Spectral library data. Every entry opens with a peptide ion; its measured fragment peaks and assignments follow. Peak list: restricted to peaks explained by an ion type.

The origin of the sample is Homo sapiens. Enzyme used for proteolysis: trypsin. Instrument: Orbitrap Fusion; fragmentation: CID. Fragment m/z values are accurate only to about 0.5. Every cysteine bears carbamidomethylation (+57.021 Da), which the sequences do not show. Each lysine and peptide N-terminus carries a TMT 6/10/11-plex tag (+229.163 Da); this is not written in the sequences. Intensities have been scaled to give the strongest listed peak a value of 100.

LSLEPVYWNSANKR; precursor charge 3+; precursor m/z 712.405
543.43 12 b3
552.75 9 y7(2+)
634.55 19 y8(2+)
700.72 30 b10-H2O(2+)
732.62 100 y10(2+)
787.77 15 y11-H2O(2+)
797.10 17 y11(2+)
804.37 10 y5
868.39 31 b6
869.45 7 b6 isotope
888.02 10 y13-H2O(2+)
897.45 44 y13(2+)
901.35 11 y6-NH3
918.35 14 y6
981.46 22 b13(2+)
1031.29 19 b7
1032.34 8 b7 isotope
1267.44 8 y8
1463.80 10 y10
Conf.: 99%